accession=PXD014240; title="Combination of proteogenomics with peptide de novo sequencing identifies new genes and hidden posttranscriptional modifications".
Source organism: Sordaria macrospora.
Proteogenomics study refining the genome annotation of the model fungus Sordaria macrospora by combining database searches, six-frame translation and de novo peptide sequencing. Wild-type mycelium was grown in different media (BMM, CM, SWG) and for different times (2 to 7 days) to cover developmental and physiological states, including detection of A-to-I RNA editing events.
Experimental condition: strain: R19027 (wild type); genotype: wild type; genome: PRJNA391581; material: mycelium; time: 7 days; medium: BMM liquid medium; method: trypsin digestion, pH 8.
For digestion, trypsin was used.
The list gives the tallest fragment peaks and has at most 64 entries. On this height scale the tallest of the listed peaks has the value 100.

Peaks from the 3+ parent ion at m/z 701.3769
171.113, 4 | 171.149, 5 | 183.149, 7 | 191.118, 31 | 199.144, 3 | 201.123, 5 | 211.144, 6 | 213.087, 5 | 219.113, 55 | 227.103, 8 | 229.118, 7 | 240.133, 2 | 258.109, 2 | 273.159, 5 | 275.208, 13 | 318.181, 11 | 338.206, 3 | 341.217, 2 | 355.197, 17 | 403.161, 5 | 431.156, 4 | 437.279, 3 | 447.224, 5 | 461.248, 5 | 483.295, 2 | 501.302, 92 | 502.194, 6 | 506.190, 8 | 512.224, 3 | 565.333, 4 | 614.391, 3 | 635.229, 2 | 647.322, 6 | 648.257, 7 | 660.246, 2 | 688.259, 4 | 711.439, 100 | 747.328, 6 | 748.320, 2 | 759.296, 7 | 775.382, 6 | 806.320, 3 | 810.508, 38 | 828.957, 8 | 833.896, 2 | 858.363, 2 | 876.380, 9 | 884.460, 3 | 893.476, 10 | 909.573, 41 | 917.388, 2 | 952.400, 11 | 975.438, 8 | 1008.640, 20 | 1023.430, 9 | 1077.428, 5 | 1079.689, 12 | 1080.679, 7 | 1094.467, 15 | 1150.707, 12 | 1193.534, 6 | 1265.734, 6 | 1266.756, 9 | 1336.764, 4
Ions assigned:
275.21 → y2
501.30 → y4
614.39 → y5
711.44 → y6
810.51 → y7
909.57 → y8
1008.64 → y9
1079.69 → y10
1150.71 → y11
1265.73 → y12
1336.76 → y13
219.11 → b2
318.18 → b3
447.22 → b4
952.40 → b9
1023.43 → b10
1094.47 → b11
1193.53 → b12
483.30 → y4-H2O
884.46 → y17-NH3^2
748.32 → b7-H2O
191.12 → a2
171.11 → int AV
171.15 → int VV-CO
183.15 → int PI-CO
199.14 → int VV
201.12 → int VE-CO
211.14 → int PI
227.10 → int PE
229.12 → int VE
258.11 → int ADA
341.22 → int AAVV
355.20 → int PEK
565.33 → int PIPEK
Sequence: FAVEN(+0.98)GFADAAVVVPIPEKK
ID confidence: fairly confident
Modifications: deamidation on N5
Molecular formula: C98H152N22O29
Monoisotopic mass: 2101.1096 Da
Mass error: -0.3 ppm
Cleavages seen: 14 of 19
Protein: Enoyl reductase (ER) domain-containing protein (SMACR_06812, A0A8S8ZI93)
Protein positions: 234-253
Protein's organism: Sordaria macrospora
Neutral mass: 2101.109 Da
Order not shown by the fragments: F1-A2, N5-F7, P17-E18